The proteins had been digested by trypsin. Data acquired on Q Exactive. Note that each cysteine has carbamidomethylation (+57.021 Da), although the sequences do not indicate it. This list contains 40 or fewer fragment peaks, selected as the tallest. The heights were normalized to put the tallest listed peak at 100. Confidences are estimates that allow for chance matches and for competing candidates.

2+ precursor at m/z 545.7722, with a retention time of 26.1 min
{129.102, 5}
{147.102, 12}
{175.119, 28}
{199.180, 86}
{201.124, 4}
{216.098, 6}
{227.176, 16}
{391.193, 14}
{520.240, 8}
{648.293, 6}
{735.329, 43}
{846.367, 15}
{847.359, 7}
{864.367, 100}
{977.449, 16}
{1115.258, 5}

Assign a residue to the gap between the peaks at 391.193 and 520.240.
The residue mass of glutamate (E) is 129.043, which matches the gap of 129.047.

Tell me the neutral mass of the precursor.
Using (m/z − 1.00728) × 2, the mass is 1089.530 Da.

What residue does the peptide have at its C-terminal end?
R (arginine).

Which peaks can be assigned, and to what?
y1 +R at 175.119, y3 +TD at 391.193, y4 +E at 520.240, y5 +Q at 648.293, y6 +S at 735.329, y7 +E at 864.367, y8 +I at 977.449, b2 +LI at 227.176, y7-H2O at 846.367, a2 at 199.180, SQ internal at 216.098

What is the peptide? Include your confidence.
LIESQETDR
Probability correct: 99%

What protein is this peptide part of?
Peptidyl-prolyl cis-trans isomerase (LOC101263049, A0A3Q7EA02), residues 221 to 229.

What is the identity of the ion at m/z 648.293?
Peak at m/z 648.293, assigned y5: the last 5 residues (QETDR), charge 1+.